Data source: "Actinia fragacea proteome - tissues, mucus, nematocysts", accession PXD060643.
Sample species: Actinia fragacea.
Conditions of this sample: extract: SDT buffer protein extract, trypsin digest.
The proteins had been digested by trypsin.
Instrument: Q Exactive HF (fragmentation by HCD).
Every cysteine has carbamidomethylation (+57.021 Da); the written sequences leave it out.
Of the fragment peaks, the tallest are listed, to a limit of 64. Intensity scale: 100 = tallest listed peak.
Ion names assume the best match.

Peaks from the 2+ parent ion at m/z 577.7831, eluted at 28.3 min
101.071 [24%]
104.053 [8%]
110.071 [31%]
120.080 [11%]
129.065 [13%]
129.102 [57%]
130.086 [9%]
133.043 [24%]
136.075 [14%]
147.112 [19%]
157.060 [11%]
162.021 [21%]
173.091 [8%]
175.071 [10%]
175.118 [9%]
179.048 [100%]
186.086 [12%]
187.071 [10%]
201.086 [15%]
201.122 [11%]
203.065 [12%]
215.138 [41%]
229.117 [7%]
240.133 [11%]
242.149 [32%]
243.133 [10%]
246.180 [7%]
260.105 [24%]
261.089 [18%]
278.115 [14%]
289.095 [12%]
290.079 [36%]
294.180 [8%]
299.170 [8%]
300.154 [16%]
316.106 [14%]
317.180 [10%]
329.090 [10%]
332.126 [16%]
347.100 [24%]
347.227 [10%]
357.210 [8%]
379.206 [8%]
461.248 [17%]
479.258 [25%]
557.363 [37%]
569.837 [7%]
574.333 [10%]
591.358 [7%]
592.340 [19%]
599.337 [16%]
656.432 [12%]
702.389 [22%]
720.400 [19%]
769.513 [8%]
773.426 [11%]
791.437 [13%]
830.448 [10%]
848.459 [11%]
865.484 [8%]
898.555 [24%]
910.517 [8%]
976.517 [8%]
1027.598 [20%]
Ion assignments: 101.071 is immonium Q | 110.071 is immonium H | 133.043 is immonium C(cam) | 179.048 is y1 | 215.138 is a2 | 243.133 is b2 | 289.095 is y2-H2O | 290.079 is y2-NH3 | 347.100 is y3-NH3 | 379.206 is int HLQ | 461.248 is b4-H2O | 479.258 is b4 | 574.333 is b5-H2O | 592.340 is b5 | 702.389 is b6-H2O | 720.400 is b6 | 773.426 is b7-H2O | 791.437 is b7 | 830.448 is b8-H2O | 848.459 is b8 | 976.517 is b9
Candidate: EIVHLQAGQC (confidence 0.99)
Modifications: only the fixed ones; Theoretical neutral mass: 1153.5550 Da; Mass error: -2.9 ppm; Explained intensity: 44%; Bond coverage: 7 of 9; Measured neutral mass: 1153.552 Da; Cleavage: one end was not made by the enzyme